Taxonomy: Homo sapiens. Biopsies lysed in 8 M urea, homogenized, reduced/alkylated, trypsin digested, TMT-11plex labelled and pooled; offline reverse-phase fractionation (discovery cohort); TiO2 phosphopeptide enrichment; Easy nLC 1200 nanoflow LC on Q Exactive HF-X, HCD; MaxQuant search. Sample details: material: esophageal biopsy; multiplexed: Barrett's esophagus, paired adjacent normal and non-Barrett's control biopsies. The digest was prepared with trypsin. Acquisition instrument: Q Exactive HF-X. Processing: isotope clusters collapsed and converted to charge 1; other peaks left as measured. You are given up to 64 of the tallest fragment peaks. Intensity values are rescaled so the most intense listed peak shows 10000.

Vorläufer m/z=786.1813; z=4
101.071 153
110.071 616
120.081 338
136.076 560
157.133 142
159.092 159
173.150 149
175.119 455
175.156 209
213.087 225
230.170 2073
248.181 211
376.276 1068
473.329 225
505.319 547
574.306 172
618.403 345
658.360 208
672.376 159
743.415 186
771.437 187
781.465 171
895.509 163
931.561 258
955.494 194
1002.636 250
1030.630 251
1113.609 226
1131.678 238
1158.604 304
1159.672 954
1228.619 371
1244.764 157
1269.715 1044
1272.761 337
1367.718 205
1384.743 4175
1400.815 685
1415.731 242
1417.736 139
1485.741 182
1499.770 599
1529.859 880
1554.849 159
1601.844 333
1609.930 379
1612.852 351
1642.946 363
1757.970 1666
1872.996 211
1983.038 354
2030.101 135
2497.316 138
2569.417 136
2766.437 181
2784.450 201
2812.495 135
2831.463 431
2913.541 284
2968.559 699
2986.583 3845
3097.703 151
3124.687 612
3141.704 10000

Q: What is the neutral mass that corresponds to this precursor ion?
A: 3140.696 Da, from (m/z − 1.00728) × 4.

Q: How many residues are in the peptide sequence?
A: Peptide length = 20 residues.

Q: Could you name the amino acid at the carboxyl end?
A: K, lysine.

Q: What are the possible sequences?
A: [TMT6plex]-TNEK[TMT6plex]VELQELN[Deamidated]DRFANYIEK[TMT6plex]
Conf.: very high, 99%
Alternative assignments: none

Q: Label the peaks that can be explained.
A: {"prec": 3141.704, "y9": 1384.743, "tag ion": 230.170, "b11": 1757.970, "y1": 376.276, "y8": 1269.715, "b6": 1159.672, "b9": 1529.859, "b8": 1400.815, "y10": 1499.770, "Y immonium": 136.076, "y2": 505.319, "b10": 1642.946, "y14": 1983.038, "y11": 1612.852, "y3": 618.403, "F immonium": 120.081, "b7": 1272.761, "b4": 931.561, "b5": 1030.630, "a5": 1002.636, "a6": 1131.678, "y7": 1113.609, "b12": 1872.996, "y9-NH3": 1367.718, "b19": 2766.437, "b3": 574.306, "y4": 781.465, "y5": 895.509, "a7": 1244.764, "Q immonium": 101.071}